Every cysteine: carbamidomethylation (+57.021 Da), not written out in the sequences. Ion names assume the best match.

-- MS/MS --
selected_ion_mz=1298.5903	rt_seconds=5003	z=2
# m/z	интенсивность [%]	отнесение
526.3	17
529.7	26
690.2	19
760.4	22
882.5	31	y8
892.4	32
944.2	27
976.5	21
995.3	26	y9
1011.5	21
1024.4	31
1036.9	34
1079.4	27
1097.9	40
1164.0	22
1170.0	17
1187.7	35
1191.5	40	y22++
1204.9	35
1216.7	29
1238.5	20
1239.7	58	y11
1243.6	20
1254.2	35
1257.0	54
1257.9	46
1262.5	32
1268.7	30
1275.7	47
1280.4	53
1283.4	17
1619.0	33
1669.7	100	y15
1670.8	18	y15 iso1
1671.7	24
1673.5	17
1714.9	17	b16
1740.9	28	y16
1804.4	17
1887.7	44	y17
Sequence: TNSDGSFFAGPLYEDIGYEVEASK
Confidence: 90%
Competing matches: none found
Mods: none; Formula: C116H166N26O42; Calculated mass: 2595.1653 Da; Mass error: +0.3 ppm; Explained intensity: 29%; Residues the ladder does not order: T1-N2, S3-F7, G10-Y13, E14-D15, G17-K24

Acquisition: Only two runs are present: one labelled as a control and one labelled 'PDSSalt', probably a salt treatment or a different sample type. Cleaved with trypsin. Fragmentation = CID. Fragment tolerance: 0.5 m/z.